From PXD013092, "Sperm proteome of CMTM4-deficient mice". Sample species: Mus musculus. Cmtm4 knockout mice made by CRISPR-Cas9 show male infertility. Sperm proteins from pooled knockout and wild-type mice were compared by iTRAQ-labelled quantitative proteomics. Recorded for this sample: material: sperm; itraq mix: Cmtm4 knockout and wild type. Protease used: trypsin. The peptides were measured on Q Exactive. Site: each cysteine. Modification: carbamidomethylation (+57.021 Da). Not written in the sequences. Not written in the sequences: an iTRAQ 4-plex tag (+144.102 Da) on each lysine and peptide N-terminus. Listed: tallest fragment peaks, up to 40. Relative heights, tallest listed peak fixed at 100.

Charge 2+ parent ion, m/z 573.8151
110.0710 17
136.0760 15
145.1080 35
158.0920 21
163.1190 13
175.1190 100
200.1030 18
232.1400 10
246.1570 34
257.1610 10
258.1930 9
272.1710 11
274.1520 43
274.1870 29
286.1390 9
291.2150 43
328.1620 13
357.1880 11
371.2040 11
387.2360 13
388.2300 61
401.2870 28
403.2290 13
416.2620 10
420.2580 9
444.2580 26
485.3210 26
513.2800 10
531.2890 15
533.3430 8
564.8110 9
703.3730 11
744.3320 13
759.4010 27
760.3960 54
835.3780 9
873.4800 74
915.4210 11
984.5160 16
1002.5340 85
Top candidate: ELGSLDNVR
Estimated confidence: very strong
Modified residues: only the fixed ones
Formula: C45[13C]3H83N14[15N]O17
Matched intensity: 61%
Protein match: Biliverdin reductase A (Blvra, Q9CY64)
Protein positions: 46-54
Measured neutral mass: 1145.616 Da
Stretches of unproven order: L5-D6
Peak identities:
110.0710 17 unknown
136.0760 15 unknown
145.1080 35 cleaved tag
158.0920 21 y1-NH3+
163.1190 13 unknown
175.1190 100 y1+
200.1030 18 unknown
232.1400 10 unknown
246.1570 34 a1+
257.1610 10 y2-NH3+
258.1930 9 unknown
272.1710 11 unknown
274.1520 43 b1+
274.1870 29 y2+
286.1390 9 unknown
291.2150 43 unknown
328.1620 13 unknown
357.1880 11 unknown
371.2040 11 y3-NH3+
387.2360 13 b2+
388.2300 61 y3+
401.2870 28 unknown
403.2290 13 unknown
416.2620 10 a3+
420.2580 9 unknown
444.2580 26 b3+
485.3210 26 unknown
513.2800 10 b4-H2O+
531.2890 15 b4+
533.3430 8 unknown
564.8110 9 precursor-H2O++
703.3730 11 y6+
744.3320 13 unknown
759.4010 27 b6+
760.3960 54 y7+
835.3780 9 unknown
873.4800 74 y8+
915.4210 11 unknown
984.5160 16 unknown
1002.5340 85 unknown